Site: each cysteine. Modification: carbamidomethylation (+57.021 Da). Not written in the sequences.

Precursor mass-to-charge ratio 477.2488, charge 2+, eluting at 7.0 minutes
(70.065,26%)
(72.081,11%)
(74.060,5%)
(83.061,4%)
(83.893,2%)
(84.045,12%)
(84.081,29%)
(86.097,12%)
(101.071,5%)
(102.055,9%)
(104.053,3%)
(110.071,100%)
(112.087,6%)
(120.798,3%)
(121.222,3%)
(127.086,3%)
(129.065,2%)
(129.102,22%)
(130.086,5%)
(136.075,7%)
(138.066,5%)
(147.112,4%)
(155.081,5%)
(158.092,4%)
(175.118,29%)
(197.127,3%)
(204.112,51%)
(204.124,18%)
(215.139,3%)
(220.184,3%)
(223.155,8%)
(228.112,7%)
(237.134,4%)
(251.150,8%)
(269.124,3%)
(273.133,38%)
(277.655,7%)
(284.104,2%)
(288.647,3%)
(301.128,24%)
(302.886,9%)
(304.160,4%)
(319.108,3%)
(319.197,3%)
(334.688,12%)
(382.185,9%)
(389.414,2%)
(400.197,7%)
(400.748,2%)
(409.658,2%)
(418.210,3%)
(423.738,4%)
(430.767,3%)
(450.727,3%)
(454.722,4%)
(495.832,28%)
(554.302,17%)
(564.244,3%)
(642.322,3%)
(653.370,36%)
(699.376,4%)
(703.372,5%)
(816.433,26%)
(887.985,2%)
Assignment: HYVHLER - 98%
Mods: none
Chemical formula: C43H64N14O11
Monoisotopic mass: 952.4879 Da
Intensity explained: 55%
Bond coverage: 5 of 6
Source protein: Glycogen debranching enzyme (Agl, F8VPN4)
Order not shown by the fragments: H4-L5
Identified fragments:
72.081,immonium V
84.045,immonium E-H2O
86.097,immonium L/I
102.055,immonium E
110.071,immonium H
112.087,immonium R-NH3
136.075,immonium Y
158.092,y1-NH3
175.118,y1
223.155,int. HL-CO
237.134,int. VH
251.150,int. HL
273.133,a2
277.655,y4^2+
301.128,b2
304.160,y2
382.185,b3-H2O
400.197,b3
554.302,y4
653.370,y5
816.433,y6

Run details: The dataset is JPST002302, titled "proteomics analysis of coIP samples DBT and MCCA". The sample originates from Mus musculus. Peptides were produced with trypsin as the protease. Instrument: Q Exactive; fragmentation: HCD.